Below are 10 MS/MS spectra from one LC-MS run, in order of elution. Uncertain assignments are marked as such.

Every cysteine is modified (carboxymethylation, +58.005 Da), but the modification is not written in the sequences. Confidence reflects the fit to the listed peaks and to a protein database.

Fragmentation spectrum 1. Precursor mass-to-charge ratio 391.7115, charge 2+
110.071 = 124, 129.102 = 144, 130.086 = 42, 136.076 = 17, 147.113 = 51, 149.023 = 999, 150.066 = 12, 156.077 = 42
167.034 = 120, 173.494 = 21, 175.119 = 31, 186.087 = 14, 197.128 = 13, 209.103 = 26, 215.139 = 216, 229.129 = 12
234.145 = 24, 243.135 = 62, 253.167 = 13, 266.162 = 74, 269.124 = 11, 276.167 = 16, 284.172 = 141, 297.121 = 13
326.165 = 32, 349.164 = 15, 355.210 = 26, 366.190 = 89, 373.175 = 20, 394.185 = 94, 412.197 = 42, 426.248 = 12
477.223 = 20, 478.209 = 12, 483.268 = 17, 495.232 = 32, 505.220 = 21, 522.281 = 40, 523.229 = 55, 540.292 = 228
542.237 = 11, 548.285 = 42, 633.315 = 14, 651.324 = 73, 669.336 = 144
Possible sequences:
1) IEGGAAHK: 99%
Matched intensity: 43%
Residues whose order the peaks leave open: none
Peaks accounted for:
110.071 → imm. H
129.102 → y(1)-H2O
130.086 → y(1)-NH3
147.113 → y(1)
186.087 → GGA internal
215.139 → a(2)
243.135 → b(2)
266.162 → y(2)-H2O
284.172 → y(2)
326.165 → y(7)-H2O²⁺
355.210 → y(3)
426.248 → y(4)
483.268 → y(5)
540.292 → y(6)
651.324 → y(7)-H2O
669.336 → y(7)

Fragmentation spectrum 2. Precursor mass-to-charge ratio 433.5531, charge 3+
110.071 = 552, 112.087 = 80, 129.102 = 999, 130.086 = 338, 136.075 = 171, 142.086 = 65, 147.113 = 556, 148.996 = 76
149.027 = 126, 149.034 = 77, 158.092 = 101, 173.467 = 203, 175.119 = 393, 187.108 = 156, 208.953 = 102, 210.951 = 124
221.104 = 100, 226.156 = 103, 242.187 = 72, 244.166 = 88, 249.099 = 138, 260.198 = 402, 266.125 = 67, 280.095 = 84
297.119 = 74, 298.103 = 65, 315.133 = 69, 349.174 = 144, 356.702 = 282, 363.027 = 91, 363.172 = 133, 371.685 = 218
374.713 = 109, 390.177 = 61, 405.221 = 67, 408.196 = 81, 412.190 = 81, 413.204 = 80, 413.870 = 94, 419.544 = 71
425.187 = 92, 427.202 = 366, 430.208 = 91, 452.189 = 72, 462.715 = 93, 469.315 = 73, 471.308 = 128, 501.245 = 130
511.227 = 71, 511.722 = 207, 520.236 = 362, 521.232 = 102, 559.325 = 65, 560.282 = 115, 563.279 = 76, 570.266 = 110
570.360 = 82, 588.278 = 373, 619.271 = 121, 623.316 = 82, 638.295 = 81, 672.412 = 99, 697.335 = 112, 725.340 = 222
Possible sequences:
1) [Formyl]-RSASASHQADIK: 40%
2) RSAS[Formyl]ASHQADIK: 25%
3) RS[Formyl]ASASHQADIK: 20%
The doubt is over which residue is modified.
From protein: Delta(14)-sterol reductase LBR (LBR, Q14739)
Peaks accounted for for the leading candidate:
110.071 → imm. H
112.087 → imm. R-NH3
129.102 → y(1)-H2O
130.086 → y(1)-NH3
147.113 → y(1)
242.187 → y(2)-H2O
260.198 → y(2)
266.125 → HQ internal
315.133 → QAD internal
363.172 → b(7)²⁺
427.202 → b(8)²⁺
430.208 → b(4)
452.189 → HQAD internal
462.715 → b(9)²⁺
501.245 → b(5)
511.227 → b(10)-H2O²⁺
511.722 → b(10)-NH3²⁺
520.236 → b(10)²⁺
560.282 → a(6)
570.266 → b(6)-H2O
588.278 → b(6)
725.340 → b(7)

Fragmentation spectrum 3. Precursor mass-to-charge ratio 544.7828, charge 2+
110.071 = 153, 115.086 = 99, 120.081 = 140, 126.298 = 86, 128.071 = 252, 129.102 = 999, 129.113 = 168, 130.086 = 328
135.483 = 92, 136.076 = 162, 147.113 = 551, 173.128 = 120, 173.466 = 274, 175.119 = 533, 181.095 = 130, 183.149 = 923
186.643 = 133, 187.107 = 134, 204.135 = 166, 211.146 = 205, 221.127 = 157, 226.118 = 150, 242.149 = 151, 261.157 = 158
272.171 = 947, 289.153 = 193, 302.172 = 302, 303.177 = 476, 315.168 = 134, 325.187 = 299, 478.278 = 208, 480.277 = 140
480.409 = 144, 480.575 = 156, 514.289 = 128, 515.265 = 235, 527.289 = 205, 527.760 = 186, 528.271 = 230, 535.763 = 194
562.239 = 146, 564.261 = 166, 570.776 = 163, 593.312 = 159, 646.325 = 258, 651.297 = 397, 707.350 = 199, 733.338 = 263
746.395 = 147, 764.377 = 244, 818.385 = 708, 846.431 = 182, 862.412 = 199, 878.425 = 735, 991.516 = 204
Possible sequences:
1) PINLSSSENK: 99%
Matched intensity: 37%
From protein: Pleckstrin homology domain-containing family A member 5 (PLEKHA5, Q9HAU0)
Residues whose order the peaks leave open: S6-E8
Peaks accounted for:
129.102 → y(1)-H2O
130.086 → y(1)-NH3
147.113 → y(1)
183.149 → a(2)
211.146 → b(2)
261.157 → y(2)
315.168 → NLS internal
325.187 → b(3)
564.261 → y(5)
651.297 → y(6)
764.377 → y(7)
878.425 → y(8)
991.516 → y(9)

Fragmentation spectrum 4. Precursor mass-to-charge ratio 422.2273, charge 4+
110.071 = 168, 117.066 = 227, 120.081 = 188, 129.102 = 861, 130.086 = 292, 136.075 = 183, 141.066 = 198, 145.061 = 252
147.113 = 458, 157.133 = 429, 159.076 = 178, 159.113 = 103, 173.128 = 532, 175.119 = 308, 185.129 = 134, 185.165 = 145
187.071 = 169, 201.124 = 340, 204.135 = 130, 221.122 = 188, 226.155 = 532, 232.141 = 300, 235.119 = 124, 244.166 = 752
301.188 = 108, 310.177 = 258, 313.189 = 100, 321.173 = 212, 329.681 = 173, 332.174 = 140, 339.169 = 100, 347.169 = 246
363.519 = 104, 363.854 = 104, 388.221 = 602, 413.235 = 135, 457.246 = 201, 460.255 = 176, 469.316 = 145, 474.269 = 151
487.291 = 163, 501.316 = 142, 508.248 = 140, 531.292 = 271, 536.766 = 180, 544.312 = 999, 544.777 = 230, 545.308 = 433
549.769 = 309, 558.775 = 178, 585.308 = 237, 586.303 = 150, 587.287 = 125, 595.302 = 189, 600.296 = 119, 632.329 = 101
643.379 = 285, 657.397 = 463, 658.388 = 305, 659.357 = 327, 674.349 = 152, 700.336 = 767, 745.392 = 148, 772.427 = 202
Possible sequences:
1) [Formyl]-FRHGFREGTTPKPK: 65%
Peaks accounted for:
110.071 → imm. H
120.081 → imm. F
129.102 → y(1)-H2O
130.086 → y(1)-NH3
147.113 → y(1)
226.155 → y(2)-H2O
235.119 → b(3)²⁺
244.166 → y(2)
332.174 → b(2)
339.169 → b(8)³⁺
469.316 → y(4)
508.248 → b(8)²⁺
549.769 → b(9)-H2O²⁺
558.775 → b(9)²⁺
600.296 → b(10)-H2O²⁺

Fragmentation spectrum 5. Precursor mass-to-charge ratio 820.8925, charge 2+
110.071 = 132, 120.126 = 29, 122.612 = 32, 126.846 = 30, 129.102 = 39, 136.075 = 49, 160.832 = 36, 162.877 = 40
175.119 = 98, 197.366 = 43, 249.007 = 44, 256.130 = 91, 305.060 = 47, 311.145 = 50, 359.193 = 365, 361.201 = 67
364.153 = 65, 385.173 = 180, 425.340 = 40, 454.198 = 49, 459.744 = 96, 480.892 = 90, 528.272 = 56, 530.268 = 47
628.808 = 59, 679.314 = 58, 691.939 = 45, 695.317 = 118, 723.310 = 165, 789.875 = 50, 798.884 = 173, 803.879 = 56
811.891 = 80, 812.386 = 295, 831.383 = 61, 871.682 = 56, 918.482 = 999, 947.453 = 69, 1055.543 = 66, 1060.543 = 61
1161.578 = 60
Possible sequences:
1) [Formyl]-NLESNHPGQTGGFVR: 40%
Peaks accounted for:
110.071 → imm. H
175.119 → y(1)
256.130 → b(2)
385.173 → b(3)
454.198 → b(4)-H2O
459.744 → y(9)²⁺
528.272 → y(10)²⁺
628.808 → y(12)²⁺
695.317 → a(6)
723.310 → b(6)
811.891 → precursor-H2O²⁺
812.386 → precursor-NH3²⁺
918.482 → y(9)
1055.543 → y(10)

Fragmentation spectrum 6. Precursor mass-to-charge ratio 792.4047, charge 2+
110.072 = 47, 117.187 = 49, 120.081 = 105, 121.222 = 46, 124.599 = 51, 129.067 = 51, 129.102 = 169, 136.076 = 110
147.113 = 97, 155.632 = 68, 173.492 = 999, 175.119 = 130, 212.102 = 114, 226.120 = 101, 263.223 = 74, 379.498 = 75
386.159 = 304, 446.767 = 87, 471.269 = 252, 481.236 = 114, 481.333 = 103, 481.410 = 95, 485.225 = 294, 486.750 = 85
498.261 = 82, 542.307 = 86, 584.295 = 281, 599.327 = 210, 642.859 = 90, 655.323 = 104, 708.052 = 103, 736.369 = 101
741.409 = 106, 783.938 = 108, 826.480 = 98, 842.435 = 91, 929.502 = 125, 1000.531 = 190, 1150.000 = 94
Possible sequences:
1) [Formyl]-EVEVVASTAAGAPAQR: 90%
Matched intensity: 37%
From protein: KN motif and ankyrin repeat domain-containing protein 2 (KANK2, Q63ZY3)
Residues whose order the peaks leave open: E1-E3, S7-T8, P13-Q15
Peaks accounted for:
175.119 → y(1)
226.120 → GAP internal
386.159 → b(3)
471.269 → y(4)
485.225 → b(4)
542.307 → y(5)
584.295 → b(5)
599.327 → y(6)
655.323 → b(6)
741.409 → y(8)
1000.531 → y(11)

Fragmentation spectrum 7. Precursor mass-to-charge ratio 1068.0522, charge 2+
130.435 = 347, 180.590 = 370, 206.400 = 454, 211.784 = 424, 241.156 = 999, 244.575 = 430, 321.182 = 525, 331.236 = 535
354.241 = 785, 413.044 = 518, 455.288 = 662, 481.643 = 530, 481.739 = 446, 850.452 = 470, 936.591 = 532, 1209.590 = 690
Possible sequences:
1) [Formyl]-IVITGDADIDHDQALAQAIK: 40%
Peaks accounted for:
241.156 → b(2)
331.236 → y(3)
354.241 → b(3)
455.288 → b(4)

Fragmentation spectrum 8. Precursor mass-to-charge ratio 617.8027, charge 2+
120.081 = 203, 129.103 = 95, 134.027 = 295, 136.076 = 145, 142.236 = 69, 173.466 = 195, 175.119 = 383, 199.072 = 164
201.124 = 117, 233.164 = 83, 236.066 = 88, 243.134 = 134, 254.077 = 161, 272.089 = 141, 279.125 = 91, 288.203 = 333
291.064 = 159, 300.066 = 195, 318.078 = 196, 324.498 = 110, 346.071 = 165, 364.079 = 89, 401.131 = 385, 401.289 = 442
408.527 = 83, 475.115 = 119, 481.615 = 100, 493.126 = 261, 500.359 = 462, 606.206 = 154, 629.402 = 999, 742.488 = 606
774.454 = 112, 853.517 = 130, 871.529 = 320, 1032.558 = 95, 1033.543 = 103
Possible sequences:
1) [Formyl]-SSCELEVLLR: 85%
Matched intensity: 61%
From protein: TRIO and F-actin-binding protein (TRIOBP, Q9H2D6)
Residues whose order the peaks leave open: S1-S2
Peaks accounted for:
175.119 → y(1)
243.134 → EL internal
288.203 → y(2)
291.064 → CE internal
346.071 → b(3)-H2O
364.079 → b(3)
401.289 → y(3)
475.115 → b(4)-H2O
493.126 → b(4)
500.359 → y(4)
606.206 → b(5)
629.402 → y(5)
742.488 → y(6)
853.517 → y(7)-H2O
871.529 → y(7)
1032.558 → y(8)

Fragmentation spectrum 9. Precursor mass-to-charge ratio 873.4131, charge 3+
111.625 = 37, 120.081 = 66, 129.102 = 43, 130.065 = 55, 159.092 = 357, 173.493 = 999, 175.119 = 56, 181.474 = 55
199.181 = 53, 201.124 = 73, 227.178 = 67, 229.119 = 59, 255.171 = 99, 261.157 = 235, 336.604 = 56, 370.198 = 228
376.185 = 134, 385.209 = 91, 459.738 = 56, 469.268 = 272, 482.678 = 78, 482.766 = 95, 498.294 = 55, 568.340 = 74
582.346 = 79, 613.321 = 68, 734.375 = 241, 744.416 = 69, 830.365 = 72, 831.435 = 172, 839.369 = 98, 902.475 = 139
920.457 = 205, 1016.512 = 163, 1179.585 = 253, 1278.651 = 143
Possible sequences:
1) VGDIIDINEEVEEGWWSGTLN[Deamidated]NK: 85%
Matched intensity: 33%
From protein: CD2-associated protein (CD2AP, Q9Y5K6)
Residues whose order the peaks leave open: V1-I4, I7-W15, S17-L20, N22-K23
Peaks accounted for:
129.102 → a(2)
159.092 → imm. W
261.157 → y(2)
376.185 → y(3)
385.209 → b(4)
498.294 → b(5)
613.321 → b(6)
734.375 → y(7)
920.457 → y(8)
1179.585 → b(11)-H2O

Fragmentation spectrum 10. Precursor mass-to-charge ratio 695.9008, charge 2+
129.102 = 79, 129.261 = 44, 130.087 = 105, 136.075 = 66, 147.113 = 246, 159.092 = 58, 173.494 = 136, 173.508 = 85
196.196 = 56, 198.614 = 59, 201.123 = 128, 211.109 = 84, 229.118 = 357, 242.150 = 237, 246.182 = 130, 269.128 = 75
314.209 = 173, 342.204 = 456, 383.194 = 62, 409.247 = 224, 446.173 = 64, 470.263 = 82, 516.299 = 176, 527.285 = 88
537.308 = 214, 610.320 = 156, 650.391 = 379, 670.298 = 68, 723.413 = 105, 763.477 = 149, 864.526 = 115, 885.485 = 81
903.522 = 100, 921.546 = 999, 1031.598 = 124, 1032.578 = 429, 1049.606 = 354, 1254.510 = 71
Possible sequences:
1) [Formyl]-SLLQGTILQYVK: 90%
Matched intensity: 85%
Residues whose order the peaks leave open: S1-L2
Peaks accounted for:
129.102 → y(1)-H2O
130.087 → y(1)-NH3
136.075 → imm. Y
147.113 → y(1)
201.123 → a(2)
211.109 → b(2)-H2O
229.118 → b(2)
242.150 → LQ internal
246.182 → y(2)
314.209 → a(3)
342.204 → b(3)
409.247 → y(3)
470.263 → b(4)
516.299 → y(9)-H2O²⁺
527.285 → b(5)
537.308 → y(4)
610.320 → b(6)-H2O
650.391 → y(5)
723.413 → b(7)-H2O
763.477 → y(6)
864.526 → y(7)
921.546 → y(8)
1031.598 → y(9)-H2O
1032.578 → y(9)-NH3
1049.606 → y(9)

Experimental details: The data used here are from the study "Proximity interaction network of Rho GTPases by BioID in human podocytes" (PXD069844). Sample: Homo sapiens. Sample conditions: material: immortalized podocytes, streptavidin pulldown; treatment: BioID bait Rac1; genotype: nucleotide-free mutant. Cleavage enzyme: trypsin. Which instrument? Orbitrap Fusion.